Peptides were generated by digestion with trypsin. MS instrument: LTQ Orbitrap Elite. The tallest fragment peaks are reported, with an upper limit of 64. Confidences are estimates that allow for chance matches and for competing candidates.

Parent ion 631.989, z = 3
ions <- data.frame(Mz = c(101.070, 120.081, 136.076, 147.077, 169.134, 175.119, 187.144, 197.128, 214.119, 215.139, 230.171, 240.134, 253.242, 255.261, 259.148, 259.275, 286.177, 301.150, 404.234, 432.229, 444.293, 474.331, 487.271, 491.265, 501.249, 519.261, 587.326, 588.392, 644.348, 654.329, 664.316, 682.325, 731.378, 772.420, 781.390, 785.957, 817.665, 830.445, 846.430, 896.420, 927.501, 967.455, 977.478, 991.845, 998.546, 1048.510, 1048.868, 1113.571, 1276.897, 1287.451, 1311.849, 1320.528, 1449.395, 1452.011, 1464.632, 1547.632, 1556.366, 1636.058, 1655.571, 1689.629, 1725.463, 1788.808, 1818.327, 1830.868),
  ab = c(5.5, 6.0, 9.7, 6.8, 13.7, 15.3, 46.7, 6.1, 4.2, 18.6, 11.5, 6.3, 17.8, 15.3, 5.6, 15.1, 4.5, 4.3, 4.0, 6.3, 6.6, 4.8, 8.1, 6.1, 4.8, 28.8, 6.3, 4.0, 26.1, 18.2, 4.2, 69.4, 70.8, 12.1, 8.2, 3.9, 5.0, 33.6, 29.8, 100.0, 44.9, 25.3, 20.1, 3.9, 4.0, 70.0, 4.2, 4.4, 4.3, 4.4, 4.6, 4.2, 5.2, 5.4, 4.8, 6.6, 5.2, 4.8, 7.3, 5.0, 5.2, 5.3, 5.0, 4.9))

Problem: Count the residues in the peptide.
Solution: A total of 17 residues.

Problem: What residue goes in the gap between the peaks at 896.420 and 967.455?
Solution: The spacing of 71.035 matches alanine (A), whose residue mass is 71.037.

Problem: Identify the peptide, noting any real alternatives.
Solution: (tmt)-DSSYVDAPVSGGVNAAR
Certainty: 0.99

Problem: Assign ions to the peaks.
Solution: 136.076 is Imm-Y, 169.134 is int PV-CO, 175.119 is y1, 197.128 is int PV, 214.119 is int VN, 230.171 is whole tag, 301.150 is int VSGG, 404.234 is a2, 432.229 is b2, 491.265 is a3, 501.249 is b3-H2O, 519.261 is b3, 587.326 is y6, 644.348 is y7, 654.329 is a4, 664.316 is b4-H2O, 682.325 is b4, 731.378 is y8, 781.390 is b5, 830.445 is y9, 896.420 is b6, 927.501 is y10, 967.455 is b7, 998.546 is y11, 1113.571 is y12

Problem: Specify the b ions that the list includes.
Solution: b2, b3, b4, b5, b6 and b7.

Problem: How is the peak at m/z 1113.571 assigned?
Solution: m/z 1113.571 = y12; the last 12 residues (DAPVSGGVNAAR), charge 1+.

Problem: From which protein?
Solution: 3-hydroxyisobutyrate dehydrogenase (MGAL_10B085375, A0A8B6EHW7), residues 155 to 171.

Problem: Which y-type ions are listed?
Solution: y1, y6, y7, y8, y9, y10, y11 and y12.